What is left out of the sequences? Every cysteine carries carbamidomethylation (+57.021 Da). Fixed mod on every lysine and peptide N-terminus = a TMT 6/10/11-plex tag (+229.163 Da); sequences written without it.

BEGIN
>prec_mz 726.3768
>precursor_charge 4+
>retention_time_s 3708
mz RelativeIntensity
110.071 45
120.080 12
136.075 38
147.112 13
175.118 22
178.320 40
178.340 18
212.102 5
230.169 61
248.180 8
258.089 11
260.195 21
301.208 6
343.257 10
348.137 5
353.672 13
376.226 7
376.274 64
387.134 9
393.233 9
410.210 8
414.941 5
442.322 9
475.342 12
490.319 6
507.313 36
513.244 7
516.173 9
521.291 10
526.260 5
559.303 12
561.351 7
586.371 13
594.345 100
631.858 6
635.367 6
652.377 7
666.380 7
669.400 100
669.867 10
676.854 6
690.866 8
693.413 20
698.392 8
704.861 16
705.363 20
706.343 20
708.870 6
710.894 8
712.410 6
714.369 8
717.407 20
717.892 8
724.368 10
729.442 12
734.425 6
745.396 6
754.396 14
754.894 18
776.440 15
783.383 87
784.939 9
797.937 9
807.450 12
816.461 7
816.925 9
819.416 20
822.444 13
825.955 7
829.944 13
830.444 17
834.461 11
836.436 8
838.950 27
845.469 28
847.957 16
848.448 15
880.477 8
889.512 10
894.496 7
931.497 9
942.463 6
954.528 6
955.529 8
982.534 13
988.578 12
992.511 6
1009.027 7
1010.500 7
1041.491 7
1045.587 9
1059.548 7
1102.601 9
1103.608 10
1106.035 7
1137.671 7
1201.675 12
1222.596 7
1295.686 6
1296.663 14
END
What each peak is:
| m/z | ion |
|---|---|
| 376.274 | y1 |
| 507.313 | y2 |
| 594.345 | y3 |
| 693.413 | y4 |
| 822.444 | y5 |
| 301.208 | b1 |
| 559.303 | b4 |
| 706.343 | b5 |
| 819.416 | b6 |
| 1045.587 | b8 |
| 1102.601 | b9 |
| 1201.675 | b10 |
| 669.867 | b11²⁺ |
| 698.392 | b12²⁺ |
| 847.957 | b15²⁺ |
| 1137.671 | b10-CH4SO |
| 838.950 | b15-H2O²⁺ |
| 387.134 | internal-PCE |
| 516.173 | internal-PCEE |
| 110.071 | immonium H |
| 230.169 | intact tag |
| 1103.608 | b9 isotope |
Candidate: AGSNM(+15.99)LLIGVHGPTTPCEEVSMK, high
Modifications: oxidation on M5 | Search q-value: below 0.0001 | From protein: Filamin-B (FLNB, O75369) | Protein positions: 2540-2562 | Neutral mass: 2901.478 Da | Stretches of unproven order: G2-N4, P13-T15, P16-E18

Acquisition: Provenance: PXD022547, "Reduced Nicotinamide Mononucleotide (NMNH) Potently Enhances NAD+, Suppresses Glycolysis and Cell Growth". The sample under study is from Homo sapiens. The sample: material: cultured cells. Proteins were subjected to digestion with trypsin. Instrument = Orbitrap Fusion Lumos; fragmentation = HCD.